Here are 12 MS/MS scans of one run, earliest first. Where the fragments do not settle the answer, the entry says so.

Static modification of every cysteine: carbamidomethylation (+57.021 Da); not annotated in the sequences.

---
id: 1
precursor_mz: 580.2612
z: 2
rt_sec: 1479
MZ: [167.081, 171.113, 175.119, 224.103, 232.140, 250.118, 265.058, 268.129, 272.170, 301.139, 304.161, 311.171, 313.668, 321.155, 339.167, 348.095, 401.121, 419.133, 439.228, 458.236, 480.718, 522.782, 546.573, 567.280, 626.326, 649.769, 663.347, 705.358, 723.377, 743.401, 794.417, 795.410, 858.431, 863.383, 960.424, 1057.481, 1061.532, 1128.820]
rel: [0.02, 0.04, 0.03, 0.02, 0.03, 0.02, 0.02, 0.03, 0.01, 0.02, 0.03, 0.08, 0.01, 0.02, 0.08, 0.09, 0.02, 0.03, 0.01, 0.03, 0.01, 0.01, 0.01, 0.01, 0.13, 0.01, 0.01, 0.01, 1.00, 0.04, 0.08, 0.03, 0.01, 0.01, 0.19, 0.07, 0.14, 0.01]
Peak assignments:
y1 +R 175.119
y2 +G 232.140
y4 +PE 458.236
y6 +PA 626.326
y6++ 313.668
y7 +P 723.377
y8 +A 794.417
b2 +S[+79.9663]P 265.058
y9-H2O++ 439.228
b2-H3PO4 167.081
b3-H3PO4 268.129
b3-H2O 348.095
b4-H3PO4 339.167
b4-H2O 419.133
Possible identities: {"S[+79.9663]PTAPPAPEGR": "90%"}

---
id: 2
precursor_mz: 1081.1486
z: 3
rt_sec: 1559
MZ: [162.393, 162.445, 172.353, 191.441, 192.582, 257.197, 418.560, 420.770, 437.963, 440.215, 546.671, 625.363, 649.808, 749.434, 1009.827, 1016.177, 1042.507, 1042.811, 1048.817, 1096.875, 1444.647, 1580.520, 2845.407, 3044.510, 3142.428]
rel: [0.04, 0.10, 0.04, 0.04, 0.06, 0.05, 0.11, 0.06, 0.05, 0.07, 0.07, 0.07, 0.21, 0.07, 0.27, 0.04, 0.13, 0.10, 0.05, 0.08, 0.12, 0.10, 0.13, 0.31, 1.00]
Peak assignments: no assignments
Possible identities: unassigned

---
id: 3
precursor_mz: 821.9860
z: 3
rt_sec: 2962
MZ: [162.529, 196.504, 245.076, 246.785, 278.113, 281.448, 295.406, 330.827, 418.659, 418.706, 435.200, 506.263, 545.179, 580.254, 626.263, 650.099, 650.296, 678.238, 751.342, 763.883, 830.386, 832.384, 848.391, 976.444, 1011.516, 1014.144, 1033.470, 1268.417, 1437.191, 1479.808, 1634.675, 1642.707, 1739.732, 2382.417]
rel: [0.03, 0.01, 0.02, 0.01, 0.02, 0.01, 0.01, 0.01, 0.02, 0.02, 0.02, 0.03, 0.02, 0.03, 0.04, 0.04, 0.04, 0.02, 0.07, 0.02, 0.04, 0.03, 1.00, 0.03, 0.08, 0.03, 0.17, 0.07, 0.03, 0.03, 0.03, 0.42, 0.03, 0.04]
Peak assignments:
y4 435.200
y6 +NT 650.296
y7 +T 751.342
y8 +P 848.391
y10 +GA 976.444
y11 +G 1033.470
b11 1268.417
y8-H2O 830.386
b6-H3PO4 626.263
internal-DE 245.076
internal-YGG 278.113
Possible identities: {"EACS[+79.9663]PVNEGDEYGGAPTNTCGAK": "90%"}

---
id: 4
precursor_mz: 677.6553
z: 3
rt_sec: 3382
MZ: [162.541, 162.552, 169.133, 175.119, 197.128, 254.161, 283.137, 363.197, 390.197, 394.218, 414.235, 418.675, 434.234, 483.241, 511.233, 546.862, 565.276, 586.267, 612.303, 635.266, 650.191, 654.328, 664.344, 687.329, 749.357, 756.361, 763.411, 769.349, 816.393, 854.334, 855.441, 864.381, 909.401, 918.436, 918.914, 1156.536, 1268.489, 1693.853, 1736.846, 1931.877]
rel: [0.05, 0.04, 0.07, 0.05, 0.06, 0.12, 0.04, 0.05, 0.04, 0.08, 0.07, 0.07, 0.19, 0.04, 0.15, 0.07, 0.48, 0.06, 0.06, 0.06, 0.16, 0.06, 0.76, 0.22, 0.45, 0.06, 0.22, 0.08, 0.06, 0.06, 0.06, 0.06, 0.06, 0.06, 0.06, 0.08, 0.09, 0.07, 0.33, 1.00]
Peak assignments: no assignments
Possible identities: unidentified

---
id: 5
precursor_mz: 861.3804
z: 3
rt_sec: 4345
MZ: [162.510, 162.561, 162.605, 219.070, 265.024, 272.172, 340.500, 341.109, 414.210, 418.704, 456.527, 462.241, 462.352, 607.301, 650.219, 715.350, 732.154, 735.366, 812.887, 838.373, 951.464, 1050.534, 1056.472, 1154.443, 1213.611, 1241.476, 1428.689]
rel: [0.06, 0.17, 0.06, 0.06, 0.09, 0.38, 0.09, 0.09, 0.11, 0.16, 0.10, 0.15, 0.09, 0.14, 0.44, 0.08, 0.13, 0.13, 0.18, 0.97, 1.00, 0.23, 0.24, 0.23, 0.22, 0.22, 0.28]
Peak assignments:
y2 +PR 272.172
y10 1154.443
y11 +S 1241.476
b8 838.373
b9 +I 951.464
b10 +V 1050.534
b11 +Y 1213.611
b11++ 607.301
b13 +QS 1428.689
y10-H3PO4 1056.472
Possible identities: {"ARTDHGAEIVYQSPDISMDGS[+79.9663]PR": "80%", "ARTDHGAEIVYQSPDIS[+79.9663]MDGSPR": "10%"}

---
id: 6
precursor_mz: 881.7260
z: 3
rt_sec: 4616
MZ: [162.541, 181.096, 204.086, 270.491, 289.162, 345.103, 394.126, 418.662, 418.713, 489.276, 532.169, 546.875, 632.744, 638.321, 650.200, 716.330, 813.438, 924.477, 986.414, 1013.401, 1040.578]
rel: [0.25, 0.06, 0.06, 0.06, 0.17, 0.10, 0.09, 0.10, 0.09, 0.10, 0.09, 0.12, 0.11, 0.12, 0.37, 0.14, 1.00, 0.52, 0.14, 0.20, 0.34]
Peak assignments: no assignments
Possible identities: no confident match

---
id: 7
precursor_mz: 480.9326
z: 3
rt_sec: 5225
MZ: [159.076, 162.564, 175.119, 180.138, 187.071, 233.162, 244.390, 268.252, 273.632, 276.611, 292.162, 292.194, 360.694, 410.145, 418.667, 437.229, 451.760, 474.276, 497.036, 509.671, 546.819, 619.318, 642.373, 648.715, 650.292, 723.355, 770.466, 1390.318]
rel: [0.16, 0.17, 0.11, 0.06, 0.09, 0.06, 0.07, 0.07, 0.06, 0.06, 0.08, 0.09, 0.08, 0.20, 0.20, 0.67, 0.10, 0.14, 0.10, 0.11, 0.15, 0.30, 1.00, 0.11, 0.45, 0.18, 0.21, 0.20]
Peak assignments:
y1 +R 175.119
y5 642.373
y6 +K 770.466
b2 +GE 187.071
a2 159.076
Possible identities: {"GEEELLKPAWIR": "90%"}

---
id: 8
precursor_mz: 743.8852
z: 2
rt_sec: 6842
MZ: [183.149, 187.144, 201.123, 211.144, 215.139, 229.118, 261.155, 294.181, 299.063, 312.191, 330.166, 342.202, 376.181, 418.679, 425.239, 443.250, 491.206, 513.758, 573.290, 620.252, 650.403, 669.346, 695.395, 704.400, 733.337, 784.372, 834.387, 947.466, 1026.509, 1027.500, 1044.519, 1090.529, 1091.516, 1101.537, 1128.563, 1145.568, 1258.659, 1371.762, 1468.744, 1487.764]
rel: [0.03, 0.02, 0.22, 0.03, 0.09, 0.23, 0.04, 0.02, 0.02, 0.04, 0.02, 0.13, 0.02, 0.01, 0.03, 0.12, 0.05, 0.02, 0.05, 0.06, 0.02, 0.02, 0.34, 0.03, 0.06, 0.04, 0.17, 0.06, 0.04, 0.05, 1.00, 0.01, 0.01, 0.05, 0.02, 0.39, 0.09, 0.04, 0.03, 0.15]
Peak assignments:
y8 1044.519
y9 +T 1145.568
y9++ 573.290
y10 +I 1258.659
b2 +VE 229.118
b3 +I 342.202
b4 +T 443.250
y8-NH3 1027.500
b4-H2O 425.239
a2 201.123
internal-IT-CO 187.144
internal-IT 215.139
Possible identities: {"VEITHCGQMKRK": "55%"}

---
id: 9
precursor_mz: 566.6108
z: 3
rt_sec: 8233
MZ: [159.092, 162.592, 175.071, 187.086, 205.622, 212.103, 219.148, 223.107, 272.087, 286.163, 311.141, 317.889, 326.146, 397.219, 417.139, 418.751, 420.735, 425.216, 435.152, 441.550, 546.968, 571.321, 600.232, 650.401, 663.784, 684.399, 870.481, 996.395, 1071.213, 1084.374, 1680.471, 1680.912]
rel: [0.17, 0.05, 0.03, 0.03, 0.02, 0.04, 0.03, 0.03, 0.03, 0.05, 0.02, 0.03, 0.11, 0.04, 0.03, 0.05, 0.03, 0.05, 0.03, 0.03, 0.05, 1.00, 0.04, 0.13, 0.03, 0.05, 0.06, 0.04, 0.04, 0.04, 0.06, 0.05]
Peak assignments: no assignments
Possible identities: no reliable match

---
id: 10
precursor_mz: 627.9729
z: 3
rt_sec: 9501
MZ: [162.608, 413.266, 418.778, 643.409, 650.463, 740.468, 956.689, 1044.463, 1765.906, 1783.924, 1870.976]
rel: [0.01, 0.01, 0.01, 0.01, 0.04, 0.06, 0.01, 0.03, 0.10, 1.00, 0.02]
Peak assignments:
y7 1044.463
Possible identities: {"TTHSLGLQWT[+79.9663]KKMDR": "30%", "TTHS[+79.9663]LGLQWTKKMDR": "5%"}

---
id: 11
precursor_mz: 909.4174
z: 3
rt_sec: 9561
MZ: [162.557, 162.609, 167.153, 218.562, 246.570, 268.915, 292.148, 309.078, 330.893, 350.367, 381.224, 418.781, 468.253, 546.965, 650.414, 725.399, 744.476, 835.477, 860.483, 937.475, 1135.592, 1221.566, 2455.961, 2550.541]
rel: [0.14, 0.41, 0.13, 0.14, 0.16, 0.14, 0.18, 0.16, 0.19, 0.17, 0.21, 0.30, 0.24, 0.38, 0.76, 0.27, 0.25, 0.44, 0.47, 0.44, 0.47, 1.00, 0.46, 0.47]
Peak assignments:
y3 +PHK 381.224
y4 +S 468.253
y7 +SGL 725.399
y9 +PD 937.475
Possible identities: {"SSAQELATLLFNDTMS[+79.9663]PDSGLSPHK": "40%", "S[+79.9663]SAQELATLLFNDTMSPDSGLSPHK": "10%"}

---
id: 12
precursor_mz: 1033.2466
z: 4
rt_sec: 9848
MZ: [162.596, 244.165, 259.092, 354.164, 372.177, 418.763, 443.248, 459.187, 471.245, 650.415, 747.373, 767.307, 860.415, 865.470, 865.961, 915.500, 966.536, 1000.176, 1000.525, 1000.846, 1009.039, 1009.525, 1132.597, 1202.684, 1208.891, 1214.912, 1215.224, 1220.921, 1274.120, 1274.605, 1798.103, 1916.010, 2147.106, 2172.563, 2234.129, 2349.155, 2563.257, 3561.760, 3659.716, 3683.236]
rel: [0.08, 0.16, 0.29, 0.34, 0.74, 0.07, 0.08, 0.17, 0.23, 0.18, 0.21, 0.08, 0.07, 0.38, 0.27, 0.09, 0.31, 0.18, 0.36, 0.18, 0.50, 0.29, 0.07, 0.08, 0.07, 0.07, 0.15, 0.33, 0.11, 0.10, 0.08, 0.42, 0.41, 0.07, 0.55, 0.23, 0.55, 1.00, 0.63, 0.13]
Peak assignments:
y2 +PK 244.165
y9 966.536
y11 +HV 1202.684
y16++ 865.470
y18 +SV 1916.010
y19++ +T 1009.039
y22 +NSM 2349.155
y33 3659.716
b2 +EE 259.092
b3 +L 372.177
b4 +V 471.245
b7 +PEY 860.415
y19-NH3++ 1000.525
y24-NH3++ 1274.120
y33-H3PO4 3561.760
b3-H2O 354.164
a4 443.248
internal-PEYS[+79.9663]PI 767.307
Possible identities: {"EELVPEYS[+79.9663]PISEISQNSMTSVALDDIHVLTGQVSHPK": "50%", "EELVPEYSPIS[+79.9663]EISQNSMTSVALDDIHVLTGQVSHPK": "10%", "EELVPEYSPISEIS[+79.9663]QNSMTSVALDDIHVLTGQVSHPK": "10%", "EELVPEY[+79.9663]SPISEISQNSMTSVALDDIHVLTGQVSHPK": "10%"}

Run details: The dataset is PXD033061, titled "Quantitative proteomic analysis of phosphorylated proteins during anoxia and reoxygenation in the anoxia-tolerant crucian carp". Source species: Carassius carassius. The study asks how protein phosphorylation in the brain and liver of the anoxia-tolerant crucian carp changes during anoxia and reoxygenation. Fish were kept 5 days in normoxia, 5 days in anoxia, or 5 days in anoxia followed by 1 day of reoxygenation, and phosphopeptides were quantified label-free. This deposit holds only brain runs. The sample: material: brain; extract: phosphopeptides (TiO2 enrichment). Digested with trypsin. Recorded on Q Exactive.